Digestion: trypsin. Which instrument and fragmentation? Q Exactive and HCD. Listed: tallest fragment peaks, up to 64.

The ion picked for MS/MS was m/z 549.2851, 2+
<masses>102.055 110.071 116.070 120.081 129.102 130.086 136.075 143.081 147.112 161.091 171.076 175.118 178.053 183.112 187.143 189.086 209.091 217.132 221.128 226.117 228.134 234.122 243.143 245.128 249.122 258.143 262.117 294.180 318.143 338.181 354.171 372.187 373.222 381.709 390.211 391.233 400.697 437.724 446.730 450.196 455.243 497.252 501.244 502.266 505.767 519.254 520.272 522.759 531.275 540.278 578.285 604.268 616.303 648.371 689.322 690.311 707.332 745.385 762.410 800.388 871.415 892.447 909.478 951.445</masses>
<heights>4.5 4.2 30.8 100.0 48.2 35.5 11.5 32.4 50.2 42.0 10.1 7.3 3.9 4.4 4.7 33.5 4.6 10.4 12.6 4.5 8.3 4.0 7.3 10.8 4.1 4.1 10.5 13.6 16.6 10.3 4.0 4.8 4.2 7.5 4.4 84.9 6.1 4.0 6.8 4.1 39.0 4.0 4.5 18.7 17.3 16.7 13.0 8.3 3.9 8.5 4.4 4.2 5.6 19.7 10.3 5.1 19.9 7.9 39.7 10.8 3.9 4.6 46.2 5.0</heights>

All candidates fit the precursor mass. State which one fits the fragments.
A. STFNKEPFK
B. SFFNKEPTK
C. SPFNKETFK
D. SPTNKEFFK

Answer: A

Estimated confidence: 0.99
Fragment annotation:
E immonium: 102.055
F immonium: 120.081
y1-H2O+: 129.102
y1-NH3+: 130.086
y1+: 147.112
a2+: 161.091
b2-H2O+: 171.076
b2+: 189.086
PF-CO internal: 217.132
TF-CO internal: 221.128
FN-CO internal: 234.122
NK internal: 243.143
PF internal: 245.128
TF internal: 249.122
KE internal: 258.143
FN internal: 262.117
y2+: 294.180
b3-H2O+: 318.143
b6++: 354.171
NKE internal: 372.187
y3-H2O+: 373.222
y6++: 381.709
FNK internal: 390.211
y3+: 391.233
y7-NH3++: 446.730
b4+: 450.196
y7++: 455.243
y8-NH3++: 497.252
y4-H2O+: 502.266
y8++: 505.767
FNKE internal: 519.254
y4+: 520.272
prec-H2O++: 540.278
b5+: 578.285
y5+: 648.371
b6-H2O+: 689.322
b6-NH3+: 690.311
b6+: 707.332
y6-NH3+: 745.385
y6+: 762.410
y7-NH3+: 892.447
y7+: 909.478
b8+: 951.445